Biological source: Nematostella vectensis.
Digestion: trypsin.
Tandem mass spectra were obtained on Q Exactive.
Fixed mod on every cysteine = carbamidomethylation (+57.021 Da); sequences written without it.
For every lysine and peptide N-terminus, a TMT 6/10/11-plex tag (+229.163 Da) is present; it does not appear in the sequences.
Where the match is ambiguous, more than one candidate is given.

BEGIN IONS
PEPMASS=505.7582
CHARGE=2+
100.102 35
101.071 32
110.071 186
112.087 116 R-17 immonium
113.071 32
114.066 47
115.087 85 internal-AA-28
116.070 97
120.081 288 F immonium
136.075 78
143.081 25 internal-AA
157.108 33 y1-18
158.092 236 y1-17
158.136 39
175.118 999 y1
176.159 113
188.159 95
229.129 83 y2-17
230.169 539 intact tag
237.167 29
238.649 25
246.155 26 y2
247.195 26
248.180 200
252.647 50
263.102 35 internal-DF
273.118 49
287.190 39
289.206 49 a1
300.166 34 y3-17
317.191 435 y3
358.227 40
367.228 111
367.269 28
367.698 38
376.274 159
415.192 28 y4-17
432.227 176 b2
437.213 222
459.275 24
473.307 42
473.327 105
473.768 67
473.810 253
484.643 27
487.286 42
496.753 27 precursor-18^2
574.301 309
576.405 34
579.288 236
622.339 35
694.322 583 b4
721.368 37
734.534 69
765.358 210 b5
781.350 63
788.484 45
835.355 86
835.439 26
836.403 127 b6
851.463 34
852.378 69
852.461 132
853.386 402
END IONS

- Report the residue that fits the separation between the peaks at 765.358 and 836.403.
  Gap 71.045: alanine (A), residue mass 71.037.

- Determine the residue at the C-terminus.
  R, arginine.

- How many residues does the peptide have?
  Residue count: 7.

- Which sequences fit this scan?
  SDFDAAR (95%)

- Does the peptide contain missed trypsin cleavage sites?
  There are none.

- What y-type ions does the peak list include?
  y1, y2 and y3.

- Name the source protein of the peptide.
  Glycosyl transferase CAP10 domain-containing protein (NEMVEDRAFT_v1g246296, A7SN24), residues 104 to 110.